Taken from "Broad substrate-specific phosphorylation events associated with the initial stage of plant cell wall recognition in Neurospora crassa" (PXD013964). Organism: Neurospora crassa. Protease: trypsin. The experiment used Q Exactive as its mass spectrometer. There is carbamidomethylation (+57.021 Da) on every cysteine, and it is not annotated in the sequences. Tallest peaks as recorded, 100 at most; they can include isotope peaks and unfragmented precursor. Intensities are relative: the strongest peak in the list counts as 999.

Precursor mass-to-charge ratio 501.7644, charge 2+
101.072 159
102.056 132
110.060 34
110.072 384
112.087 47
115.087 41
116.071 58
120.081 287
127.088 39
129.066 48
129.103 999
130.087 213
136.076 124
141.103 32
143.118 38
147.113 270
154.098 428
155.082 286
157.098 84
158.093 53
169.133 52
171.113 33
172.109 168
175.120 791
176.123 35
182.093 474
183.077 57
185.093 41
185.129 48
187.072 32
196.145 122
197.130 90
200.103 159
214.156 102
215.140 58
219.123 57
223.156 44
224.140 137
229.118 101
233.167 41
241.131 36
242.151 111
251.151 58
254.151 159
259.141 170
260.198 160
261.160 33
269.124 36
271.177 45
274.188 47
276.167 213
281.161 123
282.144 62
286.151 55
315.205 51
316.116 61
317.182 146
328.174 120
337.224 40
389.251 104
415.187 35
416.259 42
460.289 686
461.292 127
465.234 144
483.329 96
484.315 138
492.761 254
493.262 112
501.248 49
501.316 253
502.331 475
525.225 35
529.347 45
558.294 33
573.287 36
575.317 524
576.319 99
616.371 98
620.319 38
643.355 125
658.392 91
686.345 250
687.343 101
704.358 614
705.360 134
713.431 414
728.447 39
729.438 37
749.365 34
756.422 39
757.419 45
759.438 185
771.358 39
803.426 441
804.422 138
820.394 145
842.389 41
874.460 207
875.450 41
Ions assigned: 101.072 a1, 102.056 imm. E, 112.087 imm. R-NH3, 143.118 int(AV-CO), 158.093 y1-NH3, 171.113 int(AV), 172.109 a2, 175.120 y1, 176.123 y1 isotope, 182.093 b2-H2O, 183.077 b2-NH3, 185.129 int(AI), 187.072 int(DA), 197.130 int(IT-H2O), 200.103 b2, 215.140 int(IT), 229.118 int(VE), 259.141 y2-NH3, 271.177 a3, 276.167 y2, 281.161 b3-H2O, 282.144 b3-NH3, 316.116 int(EDA), 389.251 y3, 460.289 y4, 461.292 y4 isotope, 492.761 prec-H2O²⁺, 493.262 prec-H2O²⁺ isotope, 558.294 y5-NH3, 575.317 y5, 576.319 y5 isotope, 686.345 y6-H2O, 687.343 y6-H2O isotope, 704.358 y6, 705.360 y6 isotope, 803.426 y7, 804.422 y7 isotope, 874.460 y8
Proposed peptide: QAVEDAITR, confident, 99%
Modified residues: none
Elemental formula: C41H71N13O16
Protein match: Small ribosomal subunit protein mS45 (mrps35, Q7SHB2)
Position in protein: 289-297
Protein's organism: Neurospora crassa
Precursor neutral mass: 1001.514 Da
Residues the ladder does not order: none